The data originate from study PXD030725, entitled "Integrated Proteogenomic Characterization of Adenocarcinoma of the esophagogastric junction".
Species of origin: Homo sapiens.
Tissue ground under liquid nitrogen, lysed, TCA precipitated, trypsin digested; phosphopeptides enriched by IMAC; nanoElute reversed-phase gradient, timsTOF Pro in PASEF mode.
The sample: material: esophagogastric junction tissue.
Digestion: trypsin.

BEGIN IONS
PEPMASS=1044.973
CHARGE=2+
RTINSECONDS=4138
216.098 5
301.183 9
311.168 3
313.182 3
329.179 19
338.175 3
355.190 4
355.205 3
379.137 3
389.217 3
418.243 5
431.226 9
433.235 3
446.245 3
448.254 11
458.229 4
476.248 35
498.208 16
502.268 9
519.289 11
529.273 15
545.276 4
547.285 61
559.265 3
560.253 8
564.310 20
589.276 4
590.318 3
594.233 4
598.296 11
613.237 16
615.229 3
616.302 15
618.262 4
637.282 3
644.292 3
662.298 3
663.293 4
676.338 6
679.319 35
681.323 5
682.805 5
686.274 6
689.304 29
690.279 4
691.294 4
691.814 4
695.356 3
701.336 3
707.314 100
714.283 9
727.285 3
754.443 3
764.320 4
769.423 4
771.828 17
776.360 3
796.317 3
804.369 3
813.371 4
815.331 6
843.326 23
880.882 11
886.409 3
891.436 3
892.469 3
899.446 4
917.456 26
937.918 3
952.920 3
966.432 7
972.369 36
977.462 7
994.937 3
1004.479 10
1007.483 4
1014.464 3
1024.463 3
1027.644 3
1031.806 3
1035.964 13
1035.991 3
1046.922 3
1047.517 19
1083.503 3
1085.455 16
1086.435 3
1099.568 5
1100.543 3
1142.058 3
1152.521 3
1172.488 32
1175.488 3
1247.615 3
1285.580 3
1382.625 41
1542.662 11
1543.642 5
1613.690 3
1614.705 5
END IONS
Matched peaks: y3 +C(cam)YR (498.208) | y4 +D (613.237) | y5 +T (714.283) | y6 +E (843.326) | y7 +E (972.369) | y8 +L (1085.455) | y9 +S (1172.488) | y10 +L (1285.580) | y11 +P (1382.625) | y11 2+ (691.814) | y12 +C(cam) (1542.662) | y12 2+ (771.828) | y13 +A (1613.690) | y14 2+ +F (880.882) | b3 +TGG (216.098) | b4 +L (329.179) | b5 +F (476.248) | b6 +A (547.285) | b7 +C(cam) (707.314) | b8 +P (804.369) | b9 +L (917.456) | b10 +S (1004.479) | y11-H2O 2+ (682.805) | b4-H2O (311.168) | b6-H2O (529.273) | b7-H2O (689.304) | b9-H2O (899.446) | b11-H2O (1099.568) | a5 (448.254) | a6 (519.289) | a7 (679.319) | parent-H2O 2+ (1035.964) | int(GLFA) (389.217) | y13 iso1 (1614.705)
Peptide candidates:
  TGGLFAC(cam)PLSLEETDC(cam)YR, 99%
Mods: carbamidomethylation on C7 and carbamidomethylation on C16 | Elemental formula: C89H137N23O31S2 | Theoretical neutral mass: 2087.9292 Da | Explained intensity: 67% | Cleavages seen: 13 of 17 | Protein: Integrin alpha-7 (ITGA7, Q13683) | Species: Homo sapiens | Order taken from the database: T1-G3, C16-R18